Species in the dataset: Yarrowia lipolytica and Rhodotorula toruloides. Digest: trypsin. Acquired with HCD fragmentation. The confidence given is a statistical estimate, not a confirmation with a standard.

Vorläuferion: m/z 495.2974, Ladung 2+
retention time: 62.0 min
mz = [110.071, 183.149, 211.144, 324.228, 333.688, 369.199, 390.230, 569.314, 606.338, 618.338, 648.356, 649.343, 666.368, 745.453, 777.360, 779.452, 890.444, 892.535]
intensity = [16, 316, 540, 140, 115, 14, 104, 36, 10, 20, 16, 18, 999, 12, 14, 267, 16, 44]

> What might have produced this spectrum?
{"PIIPSLHGR": "firm, 99%"}

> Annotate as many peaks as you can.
{"H immonium": 110.071, "a2": 183.149, "b2": 211.144, "b3": 324.228, "y6^2+": 333.688, "y3": 369.199, "y7^2+": 390.230, "y5": 569.314, "y6-H2O": 648.356, "y6-NH3": 649.343, "y6": 666.368, "y7": 779.452, "y8": 892.535}

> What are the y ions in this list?
y3, y5, y6, y7 and y8.